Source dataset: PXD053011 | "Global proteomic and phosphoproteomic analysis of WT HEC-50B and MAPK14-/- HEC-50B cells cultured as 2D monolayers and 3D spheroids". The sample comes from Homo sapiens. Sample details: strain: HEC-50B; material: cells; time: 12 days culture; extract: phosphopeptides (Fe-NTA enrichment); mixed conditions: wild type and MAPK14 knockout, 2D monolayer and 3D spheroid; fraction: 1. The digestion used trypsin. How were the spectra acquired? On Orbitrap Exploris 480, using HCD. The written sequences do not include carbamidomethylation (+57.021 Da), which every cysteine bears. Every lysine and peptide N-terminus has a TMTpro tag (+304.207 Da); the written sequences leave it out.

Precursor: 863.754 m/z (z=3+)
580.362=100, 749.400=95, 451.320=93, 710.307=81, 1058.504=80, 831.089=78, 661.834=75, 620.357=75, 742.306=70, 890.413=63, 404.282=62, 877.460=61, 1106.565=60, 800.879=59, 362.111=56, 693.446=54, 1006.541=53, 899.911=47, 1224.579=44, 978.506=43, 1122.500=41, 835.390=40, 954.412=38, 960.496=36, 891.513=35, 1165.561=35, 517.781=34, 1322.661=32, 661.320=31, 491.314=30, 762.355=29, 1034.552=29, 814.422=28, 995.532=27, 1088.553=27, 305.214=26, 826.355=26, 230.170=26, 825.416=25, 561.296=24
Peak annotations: 580.362 y2, 451.320 y1, 710.307 y15³⁺, 831.089 precursor-H3PO4³⁺, 661.834 b9²⁺, 800.879 b11²⁺, 693.446 y3, 1006.541 y6-H3PO4, 899.911 b13-H3PO4²⁺, 835.390 b12-H3PO4²⁺, 891.513 y5-H3PO4, 517.781 b6²⁺, 1322.661 b9, 1034.552 b6, 305.214 intact tag, 561.296 b7²⁺
Interpretation: RQTQSESSNYDS[Phospho]ELEK (confident)
Calculated mass: 2588.2253 Da
Matched intensity: 44%
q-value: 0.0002
Protein: Transcriptional regulator ATRX (ATRX, P46100)
Position in protein: 808-823